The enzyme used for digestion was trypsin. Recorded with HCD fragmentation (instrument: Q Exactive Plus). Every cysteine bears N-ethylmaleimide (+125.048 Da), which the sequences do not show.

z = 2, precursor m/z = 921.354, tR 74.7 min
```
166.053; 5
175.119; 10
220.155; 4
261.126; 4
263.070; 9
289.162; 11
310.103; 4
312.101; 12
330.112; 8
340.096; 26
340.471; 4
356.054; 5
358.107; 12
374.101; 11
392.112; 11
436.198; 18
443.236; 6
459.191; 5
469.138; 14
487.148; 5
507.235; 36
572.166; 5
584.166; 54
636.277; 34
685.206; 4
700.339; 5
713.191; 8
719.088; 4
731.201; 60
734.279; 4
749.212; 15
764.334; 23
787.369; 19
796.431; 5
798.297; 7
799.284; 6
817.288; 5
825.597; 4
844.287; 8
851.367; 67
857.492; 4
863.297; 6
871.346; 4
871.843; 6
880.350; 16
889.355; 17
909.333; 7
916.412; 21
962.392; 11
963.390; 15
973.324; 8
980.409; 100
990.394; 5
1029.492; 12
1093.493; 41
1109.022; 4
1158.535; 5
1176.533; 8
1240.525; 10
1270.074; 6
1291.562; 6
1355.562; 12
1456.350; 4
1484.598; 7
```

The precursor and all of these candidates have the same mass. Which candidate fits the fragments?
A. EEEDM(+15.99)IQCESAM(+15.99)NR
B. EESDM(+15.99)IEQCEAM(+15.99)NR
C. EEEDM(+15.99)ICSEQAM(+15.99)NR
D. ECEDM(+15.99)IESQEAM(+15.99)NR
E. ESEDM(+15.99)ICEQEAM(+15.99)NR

Choose D, ECEDM(+15.99)IESQEAM(+15.99)NR.

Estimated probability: 99%
Peak labels:
m/z 175.119: y1
m/z 289.162: y2
m/z 436.198: y3
m/z 507.235: y4
m/z 636.277: y5
m/z 764.334: y6
m/z 851.367: y7
m/z 980.409: y8
m/z 1093.493: y9
m/z 1240.525: y10
m/z 1355.562: y11
m/z 1484.598: y12
m/z 358.107: b2
m/z 487.148: b3
m/z 749.212: b5
m/z 443.236: y4-CH4SO
m/z 700.339: y6-CH4SO
m/z 787.369: y7-CH4SO
m/z 916.412: y8-CH4SO
m/z 962.392: y8-H2O
m/z 963.390: y8-NH3
m/z 1029.492: y9-CH4SO
m/z 1176.533: y10-CH4SO
m/z 1291.562: y11-CH4SO
m/z 340.096: b2-H2O
m/z 469.138: b3-H2O
m/z 584.166: b4-H2O
m/z 731.201: b5-H2O
m/z 798.297: b6-CH4SO
m/z 844.287: b6-H2O
m/z 973.324: b7-H2O
m/z 330.112: a2
m/z 889.355: precursor-CH4SO++
m/z 261.126: internal M(+15.99)I
m/z 263.070: internal DM(+15.99)
m/z 374.101: internal EDM(+15.99)-H2O
m/z 392.112: internal EDM(+15.99)